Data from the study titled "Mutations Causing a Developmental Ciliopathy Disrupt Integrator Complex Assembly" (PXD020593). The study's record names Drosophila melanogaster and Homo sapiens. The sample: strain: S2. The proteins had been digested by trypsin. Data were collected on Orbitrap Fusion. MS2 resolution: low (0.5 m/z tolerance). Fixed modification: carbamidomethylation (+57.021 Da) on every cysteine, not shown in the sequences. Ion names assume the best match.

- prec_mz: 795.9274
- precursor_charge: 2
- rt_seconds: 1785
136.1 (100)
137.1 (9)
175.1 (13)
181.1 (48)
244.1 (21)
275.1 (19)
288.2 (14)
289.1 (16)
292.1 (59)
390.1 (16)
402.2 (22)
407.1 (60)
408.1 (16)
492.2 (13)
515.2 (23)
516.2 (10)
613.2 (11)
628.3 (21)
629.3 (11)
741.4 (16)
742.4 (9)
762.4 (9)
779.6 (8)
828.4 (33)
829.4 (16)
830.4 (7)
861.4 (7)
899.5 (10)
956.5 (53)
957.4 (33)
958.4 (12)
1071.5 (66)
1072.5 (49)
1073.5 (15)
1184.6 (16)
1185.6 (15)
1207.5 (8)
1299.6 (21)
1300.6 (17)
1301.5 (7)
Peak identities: 175.1 (y1); 275.1 (b2-NH3); 289.1 (y2); 292.1 (b2); 390.1 (b3-NH3); 402.2 (y3); 407.1 (b3); 408.1 (b3 isotope); 492.2 (a4); 515.2 (y4); 516.2 (y4 isotope); 628.3 (y5); 629.3 (y5 isotope); 741.4 (y6); 742.4 (y6 isotope); 828.4 (y7); 829.4 (y7 isotope); 899.5 (y8); 956.5 (y9); 957.4 (y9 isotope); 1071.5 (y10); 1072.5 (y10 isotope); 1184.6 (y11); 1185.6 (y11 isotope); 1299.6 (y12); 1300.6 (y12 isotope)
Best candidate: YQDIDGASLLLLNR
Estimated probability: 99%
Mods: none | Precursor error: -0.7 ppm | Intensity explained: 70% | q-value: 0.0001 | Species: Drosophila melanogaster